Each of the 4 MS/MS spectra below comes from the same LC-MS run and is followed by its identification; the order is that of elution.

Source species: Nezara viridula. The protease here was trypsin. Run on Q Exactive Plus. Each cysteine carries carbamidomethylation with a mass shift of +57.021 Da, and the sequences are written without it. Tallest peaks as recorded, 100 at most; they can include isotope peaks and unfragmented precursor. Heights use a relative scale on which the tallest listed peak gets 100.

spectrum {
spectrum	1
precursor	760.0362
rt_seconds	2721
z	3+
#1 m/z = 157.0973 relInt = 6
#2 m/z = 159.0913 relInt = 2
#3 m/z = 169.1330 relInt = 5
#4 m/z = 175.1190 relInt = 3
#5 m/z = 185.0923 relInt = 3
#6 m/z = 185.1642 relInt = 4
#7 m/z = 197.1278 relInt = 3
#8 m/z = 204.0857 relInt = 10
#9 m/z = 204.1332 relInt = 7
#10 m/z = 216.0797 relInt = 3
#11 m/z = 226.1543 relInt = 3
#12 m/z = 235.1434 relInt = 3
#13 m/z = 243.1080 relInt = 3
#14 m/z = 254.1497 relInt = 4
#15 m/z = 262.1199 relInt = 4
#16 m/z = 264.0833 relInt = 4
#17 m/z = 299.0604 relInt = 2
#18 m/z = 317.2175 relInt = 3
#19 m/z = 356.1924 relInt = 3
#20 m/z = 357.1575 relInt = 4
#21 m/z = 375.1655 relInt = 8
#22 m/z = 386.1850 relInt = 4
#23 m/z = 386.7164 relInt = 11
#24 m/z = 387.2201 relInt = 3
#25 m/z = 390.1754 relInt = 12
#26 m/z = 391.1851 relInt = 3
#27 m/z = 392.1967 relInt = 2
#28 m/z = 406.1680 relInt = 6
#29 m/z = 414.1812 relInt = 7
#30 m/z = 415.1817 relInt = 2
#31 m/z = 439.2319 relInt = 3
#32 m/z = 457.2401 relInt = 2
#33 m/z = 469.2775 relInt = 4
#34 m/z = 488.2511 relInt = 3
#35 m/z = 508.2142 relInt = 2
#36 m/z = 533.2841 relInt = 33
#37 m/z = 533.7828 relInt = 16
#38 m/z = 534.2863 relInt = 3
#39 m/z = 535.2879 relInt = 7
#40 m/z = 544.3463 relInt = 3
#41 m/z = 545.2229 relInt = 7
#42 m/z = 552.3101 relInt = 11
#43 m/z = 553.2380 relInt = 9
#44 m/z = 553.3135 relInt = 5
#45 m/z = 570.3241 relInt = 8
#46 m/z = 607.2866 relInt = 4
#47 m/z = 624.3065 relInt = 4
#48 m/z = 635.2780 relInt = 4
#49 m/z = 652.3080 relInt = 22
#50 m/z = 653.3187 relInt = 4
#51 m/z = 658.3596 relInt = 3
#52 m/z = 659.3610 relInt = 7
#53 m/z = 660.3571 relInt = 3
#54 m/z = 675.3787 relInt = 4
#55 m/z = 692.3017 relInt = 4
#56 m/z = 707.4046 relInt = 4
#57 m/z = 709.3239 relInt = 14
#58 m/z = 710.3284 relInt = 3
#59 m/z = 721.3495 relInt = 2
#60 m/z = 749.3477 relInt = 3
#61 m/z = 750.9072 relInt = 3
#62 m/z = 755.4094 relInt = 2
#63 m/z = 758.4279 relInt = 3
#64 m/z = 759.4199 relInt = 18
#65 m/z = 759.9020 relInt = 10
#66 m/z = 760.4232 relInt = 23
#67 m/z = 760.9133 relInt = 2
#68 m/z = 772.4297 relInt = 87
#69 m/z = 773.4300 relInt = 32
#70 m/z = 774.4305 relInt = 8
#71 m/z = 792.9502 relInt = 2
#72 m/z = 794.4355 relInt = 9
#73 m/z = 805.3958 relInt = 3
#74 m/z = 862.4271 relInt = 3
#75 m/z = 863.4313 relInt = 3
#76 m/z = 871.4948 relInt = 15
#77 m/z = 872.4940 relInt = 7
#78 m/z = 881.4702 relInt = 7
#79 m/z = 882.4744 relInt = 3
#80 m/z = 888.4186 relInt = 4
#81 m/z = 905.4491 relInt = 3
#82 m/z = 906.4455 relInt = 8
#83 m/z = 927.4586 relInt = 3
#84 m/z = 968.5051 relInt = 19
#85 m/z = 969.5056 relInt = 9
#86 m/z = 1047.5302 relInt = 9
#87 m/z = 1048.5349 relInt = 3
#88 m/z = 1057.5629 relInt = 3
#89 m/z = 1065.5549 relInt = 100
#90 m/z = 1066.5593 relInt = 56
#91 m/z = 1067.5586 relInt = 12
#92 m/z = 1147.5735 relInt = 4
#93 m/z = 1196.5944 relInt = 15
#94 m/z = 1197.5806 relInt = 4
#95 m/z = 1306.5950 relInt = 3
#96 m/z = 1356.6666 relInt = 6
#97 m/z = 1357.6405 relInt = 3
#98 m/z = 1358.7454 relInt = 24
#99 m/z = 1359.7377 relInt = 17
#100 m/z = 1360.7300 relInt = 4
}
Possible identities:
* FNQYVGPVCM[Oxidation]PSSSYNLLGK as its M+1 isotope | 85%
* FNQYVGP[Oxidation]VCMPSSSYNLLGK as its M+1 isotope | 5%
The peaks do not settle the modification site.
Intensity explained: 48% | Bonds covered: 14 of 19
Peak identities (best match): VG internal = 157.0973, PV-CO internal = 169.1330, PS internal = 185.0923, PV internal = 197.1278, y2+ = 204.1332, NQ internal = 243.1080, VGP internal = 254.1497, b2+ = 262.1199, y3+ = 317.2175, PVC internal = 357.1575, b3+ = 390.1754, NQY internal = 406.1680, GPVC internal = 414.1812, GPVC internal 13C = 415.1817, y10++ = 533.2841, y10++ 13C = 533.7828, y10++ 13C2 = 534.2863, y5+ = 544.3463, b4+ = 553.2380, b5-NH3+ = 635.2780, b5+ = 652.3080, b6-NH3+ = 692.3017, y6+ = 707.4046, b6+ = 709.3239, b6+ 13C = 710.3284, y7+ = 794.4355, y8+ = 881.4702, y8+ 13C = 882.4744, b8-NH3+ = 888.4186, b8+ = 905.4491, b8+ 13C = 906.4455, y9+ = 968.5051, y9+ 13C = 969.5056, y10-H2O+ = 1047.5302, y10-H2O+ 13C = 1048.5349, y10+ = 1065.5549, y10+ 13C = 1066.5593, y10+ 13C2 = 1067.5586

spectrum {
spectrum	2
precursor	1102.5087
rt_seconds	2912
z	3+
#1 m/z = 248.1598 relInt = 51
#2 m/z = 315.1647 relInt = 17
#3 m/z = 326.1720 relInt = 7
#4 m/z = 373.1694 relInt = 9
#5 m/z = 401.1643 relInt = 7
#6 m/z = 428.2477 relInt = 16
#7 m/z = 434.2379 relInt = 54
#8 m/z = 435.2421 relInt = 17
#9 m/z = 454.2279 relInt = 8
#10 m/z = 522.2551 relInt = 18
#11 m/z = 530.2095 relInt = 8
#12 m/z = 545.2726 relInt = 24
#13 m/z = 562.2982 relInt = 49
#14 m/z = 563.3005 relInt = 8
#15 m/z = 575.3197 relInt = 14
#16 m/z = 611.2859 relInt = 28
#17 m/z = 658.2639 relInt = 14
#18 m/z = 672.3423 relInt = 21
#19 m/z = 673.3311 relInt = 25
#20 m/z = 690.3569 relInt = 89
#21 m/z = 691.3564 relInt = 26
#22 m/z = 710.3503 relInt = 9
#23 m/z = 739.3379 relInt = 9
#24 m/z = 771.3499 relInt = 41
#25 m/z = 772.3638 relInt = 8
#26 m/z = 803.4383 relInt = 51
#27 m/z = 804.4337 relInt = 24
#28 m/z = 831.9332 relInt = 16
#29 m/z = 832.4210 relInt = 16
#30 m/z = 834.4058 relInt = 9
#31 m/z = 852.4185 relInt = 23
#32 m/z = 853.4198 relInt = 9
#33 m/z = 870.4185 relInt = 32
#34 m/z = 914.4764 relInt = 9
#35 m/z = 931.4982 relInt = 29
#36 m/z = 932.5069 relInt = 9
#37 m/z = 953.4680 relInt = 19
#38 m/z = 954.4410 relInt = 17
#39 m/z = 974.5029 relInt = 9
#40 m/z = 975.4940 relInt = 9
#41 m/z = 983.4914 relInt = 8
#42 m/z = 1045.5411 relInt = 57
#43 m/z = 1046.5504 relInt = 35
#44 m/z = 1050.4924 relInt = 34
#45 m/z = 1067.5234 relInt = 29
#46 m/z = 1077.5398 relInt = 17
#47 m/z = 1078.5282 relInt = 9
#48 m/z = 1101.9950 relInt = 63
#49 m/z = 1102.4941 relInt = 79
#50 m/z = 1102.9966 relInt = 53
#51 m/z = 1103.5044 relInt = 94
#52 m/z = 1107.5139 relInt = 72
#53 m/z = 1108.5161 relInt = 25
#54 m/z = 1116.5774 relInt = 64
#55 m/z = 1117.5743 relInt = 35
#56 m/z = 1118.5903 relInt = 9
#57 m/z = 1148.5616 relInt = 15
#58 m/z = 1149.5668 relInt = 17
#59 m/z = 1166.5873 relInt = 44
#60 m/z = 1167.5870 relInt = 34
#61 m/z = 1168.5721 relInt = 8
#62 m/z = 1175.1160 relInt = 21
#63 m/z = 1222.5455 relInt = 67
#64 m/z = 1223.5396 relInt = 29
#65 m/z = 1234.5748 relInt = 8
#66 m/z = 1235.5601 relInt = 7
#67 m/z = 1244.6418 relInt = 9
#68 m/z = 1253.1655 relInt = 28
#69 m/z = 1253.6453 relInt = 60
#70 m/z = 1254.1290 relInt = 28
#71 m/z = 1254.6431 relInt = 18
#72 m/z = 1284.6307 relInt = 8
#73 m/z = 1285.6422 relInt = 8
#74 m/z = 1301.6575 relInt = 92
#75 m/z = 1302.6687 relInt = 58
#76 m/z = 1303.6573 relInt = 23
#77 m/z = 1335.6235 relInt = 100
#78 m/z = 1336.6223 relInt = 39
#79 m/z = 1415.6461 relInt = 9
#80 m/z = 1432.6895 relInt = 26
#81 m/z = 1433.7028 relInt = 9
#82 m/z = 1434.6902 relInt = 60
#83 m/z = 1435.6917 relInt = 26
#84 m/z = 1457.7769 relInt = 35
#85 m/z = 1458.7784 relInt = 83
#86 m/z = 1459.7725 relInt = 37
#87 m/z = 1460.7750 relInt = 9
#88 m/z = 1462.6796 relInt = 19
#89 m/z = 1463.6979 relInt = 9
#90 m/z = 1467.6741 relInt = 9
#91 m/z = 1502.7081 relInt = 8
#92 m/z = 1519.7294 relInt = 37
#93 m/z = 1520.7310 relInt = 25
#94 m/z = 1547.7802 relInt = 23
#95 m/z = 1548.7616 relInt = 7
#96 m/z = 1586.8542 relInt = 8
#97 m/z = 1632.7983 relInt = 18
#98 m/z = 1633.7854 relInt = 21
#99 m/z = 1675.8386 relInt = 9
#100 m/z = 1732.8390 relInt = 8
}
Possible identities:
* VLSGAFGGYTNVGDEN[Deamidated]GFSMGQANQIQQWTK | 90%
Mass error: -1.6 ppm | Intensity explained: 45% | Bonds covered: 19 of 30
Peak identities: y2+ = 248.1598, TNV internal = 315.1647, VGDE internal = 401.1643, b5+ = 428.2477, y3+ = 434.2379, y3+ 13C = 435.2421, y4-NH3+ = 545.2726, y4+ = 562.2982, y4+ 13C = 563.3005, b6+ = 575.3197, y5-H2O+ = 672.3423, y5-NH3+ = 673.3311, y5+ = 690.3569, y5+ 13C = 691.3564, y6+ = 803.4383, b9-H2O+ = 834.4058, b9+ = 852.4185, b9+ 13C = 853.4198, y7-NH3+ = 914.4764, y7+ = 931.4982, y7+ 13C = 932.5069, b10+ = 953.4680, y8+ = 1045.5411, y8+ 13C = 1046.5504, b11-NH3+ = 1050.4924, b11+ = 1067.5234, y9+ = 1116.5774, y9+ 13C = 1117.5743, b12-H2O+ = 1148.5616, b12-NH3+ = 1149.5668, b12+ = 1166.5873, b12+ 13C = 1167.5870, y10+ = 1244.6418, y11-NH3+ = 1284.6307, y11-NH3+ 13C = 1285.6422, y11+ = 1301.6575, y11+ 13C = 1302.6687, y12+ = 1432.6895, y12+ 13C = 1433.7028, b15+ = 1467.6741, y13-NH3+ = 1502.7081, y13+ = 1519.7294, y13+ 13C = 1520.7310

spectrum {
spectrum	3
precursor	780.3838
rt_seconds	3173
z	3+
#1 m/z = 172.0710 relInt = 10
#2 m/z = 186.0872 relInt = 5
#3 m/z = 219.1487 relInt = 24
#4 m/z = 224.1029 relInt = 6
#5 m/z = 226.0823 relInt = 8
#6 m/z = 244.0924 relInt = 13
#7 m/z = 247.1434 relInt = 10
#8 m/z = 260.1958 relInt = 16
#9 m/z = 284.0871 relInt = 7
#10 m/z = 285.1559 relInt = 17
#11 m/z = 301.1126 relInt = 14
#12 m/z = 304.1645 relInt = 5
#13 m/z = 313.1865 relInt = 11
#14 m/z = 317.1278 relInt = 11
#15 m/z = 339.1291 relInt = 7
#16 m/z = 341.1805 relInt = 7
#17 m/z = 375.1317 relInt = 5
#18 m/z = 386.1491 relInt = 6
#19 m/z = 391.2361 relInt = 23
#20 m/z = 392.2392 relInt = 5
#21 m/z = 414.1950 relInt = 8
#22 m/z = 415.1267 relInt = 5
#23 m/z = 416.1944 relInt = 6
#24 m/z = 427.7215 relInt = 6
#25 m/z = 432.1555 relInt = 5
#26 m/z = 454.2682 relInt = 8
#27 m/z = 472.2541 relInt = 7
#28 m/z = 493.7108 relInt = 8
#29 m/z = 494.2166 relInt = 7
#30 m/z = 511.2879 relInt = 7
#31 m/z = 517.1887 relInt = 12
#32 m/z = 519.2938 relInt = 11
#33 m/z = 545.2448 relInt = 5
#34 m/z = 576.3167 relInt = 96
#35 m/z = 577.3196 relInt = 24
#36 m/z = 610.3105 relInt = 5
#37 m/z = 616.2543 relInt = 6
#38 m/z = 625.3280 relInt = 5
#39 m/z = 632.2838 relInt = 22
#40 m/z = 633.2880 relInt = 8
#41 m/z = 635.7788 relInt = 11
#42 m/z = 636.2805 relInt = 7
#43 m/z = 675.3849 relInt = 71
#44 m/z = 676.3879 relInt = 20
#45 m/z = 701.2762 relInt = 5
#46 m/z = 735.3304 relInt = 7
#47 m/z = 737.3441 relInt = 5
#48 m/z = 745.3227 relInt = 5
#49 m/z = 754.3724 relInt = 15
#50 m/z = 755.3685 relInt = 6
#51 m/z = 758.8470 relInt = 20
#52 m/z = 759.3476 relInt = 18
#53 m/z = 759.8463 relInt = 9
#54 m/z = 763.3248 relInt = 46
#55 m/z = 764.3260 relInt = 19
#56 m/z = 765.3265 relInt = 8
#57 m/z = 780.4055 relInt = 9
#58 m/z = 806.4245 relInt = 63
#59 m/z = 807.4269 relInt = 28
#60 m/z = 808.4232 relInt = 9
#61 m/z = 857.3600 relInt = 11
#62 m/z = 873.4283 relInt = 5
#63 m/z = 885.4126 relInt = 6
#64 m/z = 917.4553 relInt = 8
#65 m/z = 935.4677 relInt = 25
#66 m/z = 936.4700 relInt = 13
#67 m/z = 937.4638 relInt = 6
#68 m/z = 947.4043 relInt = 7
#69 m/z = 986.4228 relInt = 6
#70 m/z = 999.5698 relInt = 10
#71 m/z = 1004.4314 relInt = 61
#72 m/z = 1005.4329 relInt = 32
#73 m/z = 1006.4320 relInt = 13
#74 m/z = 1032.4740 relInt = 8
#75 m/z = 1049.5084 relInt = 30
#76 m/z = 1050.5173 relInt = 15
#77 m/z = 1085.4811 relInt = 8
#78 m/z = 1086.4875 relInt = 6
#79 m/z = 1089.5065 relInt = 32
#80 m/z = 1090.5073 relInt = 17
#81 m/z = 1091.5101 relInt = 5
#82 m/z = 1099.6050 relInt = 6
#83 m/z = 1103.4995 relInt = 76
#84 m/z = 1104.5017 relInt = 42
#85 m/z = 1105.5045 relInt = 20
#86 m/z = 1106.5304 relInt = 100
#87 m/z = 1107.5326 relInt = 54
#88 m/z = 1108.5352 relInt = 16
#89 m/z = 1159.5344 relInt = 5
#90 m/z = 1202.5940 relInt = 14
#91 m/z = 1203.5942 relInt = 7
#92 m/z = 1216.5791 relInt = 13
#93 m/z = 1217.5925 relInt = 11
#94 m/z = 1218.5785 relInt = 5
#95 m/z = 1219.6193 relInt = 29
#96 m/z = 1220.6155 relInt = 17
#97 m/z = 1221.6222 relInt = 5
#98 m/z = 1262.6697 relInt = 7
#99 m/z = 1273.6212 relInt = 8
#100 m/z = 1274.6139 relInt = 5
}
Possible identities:
* FVGPACM[Oxidation]PSGVLGNEMVGQMLK as its M+1 isotope | 85%
* anything else | 15%
Intensity explained: 60% | Bonds covered: 14 of 21
Peak identities: GN internal = 172.0710, GQ internal = 186.0872, a2+ = 219.1487, NE-H2O internal = 226.0823, NE internal = 244.0924, b2+ = 247.1434, y2+ = 260.1958, LGN internal = 285.1559, GNE internal = 301.1126, b3+ = 304.1645, GQM internal = 317.1278, PSGV internal = 341.1805, NEM internal = 375.1317, GPAC internal = 386.1491, y3+ = 391.2361, y3+ 13C = 392.2392, LGNE internal = 414.1950, MVGQ internal = 416.1944, GNEM internal = 432.1555, PSGVL internal = 454.2682, b5+ = 472.2541, PSGVLG internal = 511.2879, y4+ = 519.2938, y5+ = 576.3167, y5+ 13C = 577.3196, y11++ = 610.3105, b6+ = 632.2838, b6+ 13C = 633.2880, y6+ = 675.3849, y6+ 13C = 676.3879, y7+ = 806.4245, y7+ 13C = 807.4269, y7+ 13C2 = 808.4232, y8-H2O+ = 917.4553, y8+ = 935.4677, y8+ 13C = 936.4700, y9-NH3+ = 1032.4740, y9+ = 1049.5084, y9+ 13C = 1050.5173, y10-NH3+ = 1089.5065, y10-NH3+ 13C = 1090.5073, y10-NH3+ 13C2 = 1091.5101, y10+ = 1106.5304, y10+ 13C = 1107.5326, y10+ 13C2 = 1108.5352, y11-NH3+ = 1202.5940, y11-NH3+ 13C = 1203.5942, y11+ = 1219.6193, y11+ 13C = 1220.6155, y11+ 13C2 = 1221.6222

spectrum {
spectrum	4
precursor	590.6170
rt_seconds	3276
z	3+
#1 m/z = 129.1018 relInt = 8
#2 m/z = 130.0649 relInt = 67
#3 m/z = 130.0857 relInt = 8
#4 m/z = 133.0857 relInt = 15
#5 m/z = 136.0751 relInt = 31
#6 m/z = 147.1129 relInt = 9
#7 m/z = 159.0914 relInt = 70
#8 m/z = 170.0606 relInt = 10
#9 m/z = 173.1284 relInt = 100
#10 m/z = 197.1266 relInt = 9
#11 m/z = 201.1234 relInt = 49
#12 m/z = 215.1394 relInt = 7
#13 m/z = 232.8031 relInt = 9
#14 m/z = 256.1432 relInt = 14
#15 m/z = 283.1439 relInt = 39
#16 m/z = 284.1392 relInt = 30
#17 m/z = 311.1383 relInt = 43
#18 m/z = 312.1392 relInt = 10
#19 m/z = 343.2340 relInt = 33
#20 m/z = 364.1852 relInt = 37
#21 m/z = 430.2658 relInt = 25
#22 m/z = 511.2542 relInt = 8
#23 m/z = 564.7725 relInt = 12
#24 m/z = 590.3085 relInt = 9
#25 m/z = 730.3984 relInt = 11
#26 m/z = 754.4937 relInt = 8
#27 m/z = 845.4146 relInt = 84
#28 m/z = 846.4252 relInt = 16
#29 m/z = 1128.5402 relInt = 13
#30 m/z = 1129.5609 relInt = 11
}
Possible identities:
* TVYFMPWN[Deamidated]GGWSPVK | 90%
Mass error: +0.5 ppm | Intensity explained: 81% | Bonds covered: 8 of 14
Peak identities: y1-H2O+ = 129.1018, y1-NH3+ = 130.0857, Imm-Y = 136.0751, y1+ = 147.1129, Imm-W = 159.0914, a2+ = 173.1284, PV internal = 197.1266, b2+ = 201.1234, PW-CO internal = 256.1432, YF-CO internal = 283.1439, PW internal = 284.1392, YF internal = 311.1383, YF internal 13C = 312.1392, y3+ = 343.2340, b3+ = 364.1852, y4+ = 430.2658, b4+ = 511.2542, y10++ = 564.7725, y8+ = 845.4146, y8+ 13C = 846.4252, y10+ = 1128.5402